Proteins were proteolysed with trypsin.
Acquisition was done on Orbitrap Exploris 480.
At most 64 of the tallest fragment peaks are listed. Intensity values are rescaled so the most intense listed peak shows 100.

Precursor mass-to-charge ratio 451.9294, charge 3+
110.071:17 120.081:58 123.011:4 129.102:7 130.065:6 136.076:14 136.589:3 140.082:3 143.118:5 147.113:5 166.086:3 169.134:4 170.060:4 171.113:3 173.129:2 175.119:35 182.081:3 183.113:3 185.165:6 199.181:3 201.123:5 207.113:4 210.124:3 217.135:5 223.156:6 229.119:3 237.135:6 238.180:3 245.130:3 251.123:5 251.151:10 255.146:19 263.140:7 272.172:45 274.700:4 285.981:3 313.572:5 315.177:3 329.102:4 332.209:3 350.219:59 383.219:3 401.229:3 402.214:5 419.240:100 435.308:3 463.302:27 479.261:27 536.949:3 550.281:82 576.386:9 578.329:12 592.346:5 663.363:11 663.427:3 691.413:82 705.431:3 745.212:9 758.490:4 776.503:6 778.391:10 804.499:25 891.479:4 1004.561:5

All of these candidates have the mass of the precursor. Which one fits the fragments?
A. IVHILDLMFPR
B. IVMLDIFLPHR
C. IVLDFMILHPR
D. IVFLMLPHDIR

The answer is A. Matched b and y fragment ions: 15 for A, 1 for B, 3 for C and 1 for D.

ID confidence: 0.99
Ion assignments:
  110.071 immonium H
  120.081 immonium F
  136.589 y2 2+
  175.119 y1
  185.165 a2
  201.123 int(LD-CO)
  210.124 y3 2+
  217.135 int(LM-CO)
  223.156 int(HI-CO)
  229.119 int(LD)
  237.135 int(VH)
  245.130 int(LM)
  251.151 int(HI)
  255.146 y2-NH3
  272.172 y2
  332.209 b3-H2O
  350.219 b3
  401.229 y3-H2O
  402.214 y3-NH3
  419.240 y3
  435.308 a4
  463.302 b4
  479.261 int(HILD)
  550.281 y4
  576.386 b5
  663.363 y5
  691.413 b6
  776.503 a7
  778.391 y6
  804.499 b7
  891.479 y7
  1004.561 y8